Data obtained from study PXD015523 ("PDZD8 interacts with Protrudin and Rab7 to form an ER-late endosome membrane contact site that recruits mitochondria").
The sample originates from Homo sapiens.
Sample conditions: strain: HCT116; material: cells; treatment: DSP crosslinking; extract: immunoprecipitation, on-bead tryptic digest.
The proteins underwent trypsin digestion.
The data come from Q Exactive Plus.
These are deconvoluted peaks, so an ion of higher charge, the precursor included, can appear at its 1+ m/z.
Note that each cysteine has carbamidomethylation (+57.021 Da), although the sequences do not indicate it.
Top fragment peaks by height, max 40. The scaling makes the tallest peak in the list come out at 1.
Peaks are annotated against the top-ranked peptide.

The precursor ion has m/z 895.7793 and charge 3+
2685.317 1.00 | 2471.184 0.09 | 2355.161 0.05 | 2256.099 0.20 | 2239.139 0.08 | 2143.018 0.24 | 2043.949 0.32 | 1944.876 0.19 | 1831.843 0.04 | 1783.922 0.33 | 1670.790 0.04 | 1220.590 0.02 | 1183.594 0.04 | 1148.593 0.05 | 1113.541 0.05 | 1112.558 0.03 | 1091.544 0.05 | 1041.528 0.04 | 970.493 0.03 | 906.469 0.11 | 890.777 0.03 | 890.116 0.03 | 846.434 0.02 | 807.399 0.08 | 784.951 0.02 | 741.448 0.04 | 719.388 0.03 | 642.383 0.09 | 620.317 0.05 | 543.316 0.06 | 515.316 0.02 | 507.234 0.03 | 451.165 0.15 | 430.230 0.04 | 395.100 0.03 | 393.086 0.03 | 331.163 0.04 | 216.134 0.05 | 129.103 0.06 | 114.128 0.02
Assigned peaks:
- 507.234: y(4)
- 620.317: y(5) +L
- 719.388: y(6) +V
- 970.493: y(8) +NH
- 1041.528: y(9) +A
- 1112.558: y(10) +A
- 1183.594: y(11) +A
- 1670.790: y(15)
- 1944.876: y(17) +NC
- 2043.949: y(18) +V
- 2143.018: y(19) +V
- 2256.099: y(20) +L
- 2355.161: y(21) +V
- 216.134: b(2) +SK
- 331.163: b(3) +D
- 430.230: b(4) +V
- 543.316: b(5) +L
- 642.383: b(6) +V
- 741.448: b(7) +V
- 515.316: a(5)
- 2685.317: parent
Likeliest peptide: SKDVLVVNCTAEWAAANHVLATCR
Reliability: 0.99
Other contenders: n/a
Molecular formula: C114H185N35O36S2
Calculated mass: 2684.3163 Da
Precursor error: -0.1 ppm
Explained intensity: 67%
Cleavages seen: 14 of 23
Protein match: Probable E3 ubiquitin-protein ligase HERC1 (HERC1, Q15751)
Protein positions: 3810-3833
Organism: Homo sapiens
Order not shown by the fragments: S1-K2, N8-C9, T10-W13, N17-H18, A21-R24